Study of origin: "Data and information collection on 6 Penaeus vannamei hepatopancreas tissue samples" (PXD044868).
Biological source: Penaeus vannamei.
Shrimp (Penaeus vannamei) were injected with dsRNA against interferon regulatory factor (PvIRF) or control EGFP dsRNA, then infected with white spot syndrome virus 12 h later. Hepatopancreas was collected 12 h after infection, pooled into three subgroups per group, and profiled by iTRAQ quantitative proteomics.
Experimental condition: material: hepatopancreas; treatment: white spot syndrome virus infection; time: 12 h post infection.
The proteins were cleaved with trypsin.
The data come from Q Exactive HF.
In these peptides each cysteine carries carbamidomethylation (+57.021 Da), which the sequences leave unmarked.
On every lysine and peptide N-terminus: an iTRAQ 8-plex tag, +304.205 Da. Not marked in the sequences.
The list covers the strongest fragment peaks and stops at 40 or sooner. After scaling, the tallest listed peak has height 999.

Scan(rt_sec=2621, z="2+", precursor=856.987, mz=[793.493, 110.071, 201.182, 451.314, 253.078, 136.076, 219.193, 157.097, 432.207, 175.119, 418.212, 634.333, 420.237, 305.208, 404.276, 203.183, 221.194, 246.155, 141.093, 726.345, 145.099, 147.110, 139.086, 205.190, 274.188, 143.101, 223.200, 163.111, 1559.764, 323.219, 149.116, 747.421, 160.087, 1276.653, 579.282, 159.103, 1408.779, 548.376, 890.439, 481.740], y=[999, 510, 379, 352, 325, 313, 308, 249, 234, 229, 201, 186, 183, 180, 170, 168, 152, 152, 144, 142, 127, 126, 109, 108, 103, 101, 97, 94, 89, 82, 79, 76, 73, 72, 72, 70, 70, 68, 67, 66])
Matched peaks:
m/z 451.314: y1
m/z 420.237: b1
m/z 634.333: b3
m/z 747.421: b4
What it could be:
#1 DVDIVGEMVK (confidence 90%)
Modified residues: only the fixed ones
Formula: C61[13C]14H129N17[15N]2O23S
Theoretical neutral mass: 1711.9640 Da
Matched intensity: 11%
Backbone bonds with an ion: 4 of 9
Precursor neutral mass: 1711.959 Da
Order taken from the database: V2-D3, V5-V9